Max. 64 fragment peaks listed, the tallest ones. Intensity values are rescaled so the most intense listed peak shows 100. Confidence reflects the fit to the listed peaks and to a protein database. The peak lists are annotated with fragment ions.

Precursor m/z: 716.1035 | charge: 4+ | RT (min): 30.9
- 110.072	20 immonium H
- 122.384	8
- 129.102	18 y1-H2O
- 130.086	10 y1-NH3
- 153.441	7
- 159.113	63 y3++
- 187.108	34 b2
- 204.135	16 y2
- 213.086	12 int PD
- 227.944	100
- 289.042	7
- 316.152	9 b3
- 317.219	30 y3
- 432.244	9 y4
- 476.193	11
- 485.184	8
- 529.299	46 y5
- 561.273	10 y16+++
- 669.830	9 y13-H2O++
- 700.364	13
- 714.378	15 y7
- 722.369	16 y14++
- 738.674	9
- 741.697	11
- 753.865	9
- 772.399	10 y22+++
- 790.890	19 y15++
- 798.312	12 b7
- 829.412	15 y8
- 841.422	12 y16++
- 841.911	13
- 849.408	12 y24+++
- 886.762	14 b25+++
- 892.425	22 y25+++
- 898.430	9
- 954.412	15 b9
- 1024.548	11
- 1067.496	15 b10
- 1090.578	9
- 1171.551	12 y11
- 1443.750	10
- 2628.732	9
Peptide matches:
1) SVEAC[+57.0215]HNVGLLTHSGKVNEDGQPDLGK - firm, 99%
Mods: carbamidomethylation on C5
Formula: C119H193N37O43S
Calculated monoisotopic mass: 2860.3774 Da
Explained intensity: 66%
Bonds covered: 16 of 26
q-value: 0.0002
Observed mass: 2860.385 Da

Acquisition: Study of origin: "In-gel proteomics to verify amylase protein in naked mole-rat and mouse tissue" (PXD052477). The study covers Mus musculus and Heterocephalus glaber. Experimental condition: extract: in-gel tryptic digest. Protease used: trypsin. Instrument = Orbitrap Exploris 480; fragmentation = HCD.